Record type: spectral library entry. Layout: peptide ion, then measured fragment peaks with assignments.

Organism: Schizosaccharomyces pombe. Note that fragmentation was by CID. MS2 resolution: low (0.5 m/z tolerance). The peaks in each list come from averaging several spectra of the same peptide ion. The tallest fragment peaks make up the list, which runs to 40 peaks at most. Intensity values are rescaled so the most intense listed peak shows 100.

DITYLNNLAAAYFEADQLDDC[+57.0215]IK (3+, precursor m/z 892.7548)
420.3 16 y3
535.4 30 y4
650.3 54 y5
662.4 15 b12^2
677.7 18 y11^2
758.9 15 y12^2
763.5 43 y6
816.8 25
835.8 17 b15^2
849.5 15
947.7 27
957.4 15 b17^2
1001.5 15 b9-NH3
1005.2 20 b18-H2O^2
1006.4 40 y8
1007.1 18
1014.0 38 b18^2
1014.8 17
1018.4 19 b9
1036.2 29 y18^2
1077.6 41 y9
1078.5 17 y9 M+1
1087.4 15
1089.4 17 b10
1092.7 55 y19^2
1143.7 16
1160.3 42
1161.8 20
1174.2 37 y20^2
1206.5 31 y10
1209.3 23 b21^2
1215.3 22
1219.8 42
1224.7 68 y21^2
1225.2 20
1257.1 24
1265.6 100 b22^2
1266.3 41
1323.4 42
1324.4 15
Estimated probability: 99%